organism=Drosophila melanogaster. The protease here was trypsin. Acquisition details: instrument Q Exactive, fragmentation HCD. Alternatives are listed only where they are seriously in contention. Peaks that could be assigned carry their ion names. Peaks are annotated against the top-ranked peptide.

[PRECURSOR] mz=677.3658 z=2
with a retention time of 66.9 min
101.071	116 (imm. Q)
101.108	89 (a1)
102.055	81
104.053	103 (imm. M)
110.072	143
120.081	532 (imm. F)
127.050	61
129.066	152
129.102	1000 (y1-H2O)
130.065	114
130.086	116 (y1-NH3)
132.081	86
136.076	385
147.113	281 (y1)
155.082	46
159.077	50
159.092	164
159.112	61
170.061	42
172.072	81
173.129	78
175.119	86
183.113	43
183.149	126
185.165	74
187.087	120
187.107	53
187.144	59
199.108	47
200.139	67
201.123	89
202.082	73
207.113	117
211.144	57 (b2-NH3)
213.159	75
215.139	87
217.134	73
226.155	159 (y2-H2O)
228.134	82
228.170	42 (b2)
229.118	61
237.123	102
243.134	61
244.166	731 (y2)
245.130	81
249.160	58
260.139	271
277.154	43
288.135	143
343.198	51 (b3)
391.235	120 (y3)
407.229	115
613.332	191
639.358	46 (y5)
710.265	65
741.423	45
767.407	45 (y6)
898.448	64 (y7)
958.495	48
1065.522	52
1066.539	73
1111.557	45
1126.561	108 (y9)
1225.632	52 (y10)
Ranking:
1) KVDLMQTFFPK, probability 0.99
Calculated mass: 1352.7162 Da
Matched intensity: 47%
Backbone bonds with an ion: 9 of 10
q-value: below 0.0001
Residues the ladder does not order: T7-F8